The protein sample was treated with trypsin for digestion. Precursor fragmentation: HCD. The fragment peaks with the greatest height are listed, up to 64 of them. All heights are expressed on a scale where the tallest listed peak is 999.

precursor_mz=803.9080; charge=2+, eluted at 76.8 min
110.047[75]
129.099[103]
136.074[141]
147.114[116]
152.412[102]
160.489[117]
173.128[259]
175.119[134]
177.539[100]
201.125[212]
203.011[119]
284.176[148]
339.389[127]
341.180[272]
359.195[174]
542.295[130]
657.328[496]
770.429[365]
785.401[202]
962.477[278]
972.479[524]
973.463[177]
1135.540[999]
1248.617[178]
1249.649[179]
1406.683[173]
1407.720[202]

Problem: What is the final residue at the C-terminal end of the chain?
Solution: It is arginine (R).

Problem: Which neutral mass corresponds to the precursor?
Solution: It comes to 1605.801 Da, via (m/z − 1.00728) × 2.

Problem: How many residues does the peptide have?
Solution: 14 residues in total.

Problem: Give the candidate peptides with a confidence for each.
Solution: TVSAIYSDLPQQER
Probability: 99%

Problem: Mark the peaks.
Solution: imm. Y (136.074); a2 (173.128); y1 (175.119); b2 (201.125); b4-H2O (341.180); b4 (359.195); y5 (657.328); y6 (770.429); y8 (972.479); y9 (1135.540); y10 (1248.617); y12 (1406.683)

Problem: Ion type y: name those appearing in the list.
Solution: y1, y5, y6, y8, y9, y10 and y12.

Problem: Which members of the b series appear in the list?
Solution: b2 and b4.

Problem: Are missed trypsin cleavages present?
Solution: None.